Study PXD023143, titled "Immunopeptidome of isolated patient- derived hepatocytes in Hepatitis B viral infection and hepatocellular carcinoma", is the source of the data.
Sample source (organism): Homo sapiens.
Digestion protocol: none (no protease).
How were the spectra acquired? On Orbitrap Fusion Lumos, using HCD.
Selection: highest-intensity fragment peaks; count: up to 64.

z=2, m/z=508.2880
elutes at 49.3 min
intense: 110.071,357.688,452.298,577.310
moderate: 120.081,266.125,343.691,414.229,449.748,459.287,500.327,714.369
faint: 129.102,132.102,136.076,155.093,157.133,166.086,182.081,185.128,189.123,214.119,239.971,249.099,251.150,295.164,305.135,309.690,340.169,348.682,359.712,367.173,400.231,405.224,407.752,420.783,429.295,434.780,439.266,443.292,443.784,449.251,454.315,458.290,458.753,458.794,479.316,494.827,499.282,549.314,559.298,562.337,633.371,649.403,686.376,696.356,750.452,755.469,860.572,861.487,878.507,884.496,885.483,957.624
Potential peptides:
- HQTPLHLAV, probability 99%
Molecular formula: C46H74N14O12; Calculated mass: 1014.5611 Da; Matched intensity: 58%; Neutral mass: 1014.561 Da; Order not shown by the fragments: P4-L5
Annotation: 189.12: y2; 439.27: y4; 649.40: y6; 750.45: y7; 878.51: y8; 266.13: b2; 367.17: b3; 577.31: b5; 714.37: b6; 357.69: b6(2+); 414.23: b7(2+); 449.75: b8(2+); 861.49: y8-NH3; 249.10: b2-NH3; 559.30: b5-H2O; 696.36: b6-H2O; 348.68: b6-H2O(2+); 405.22: b7-H2O(2+); 549.31: a5; 686.38: a6; 499.28: p-H2O(2+); 157.13: int LA-CO; 185.13: int LA; 251.15: int LH; 449.25: int TPLH; 110.07: imm(H)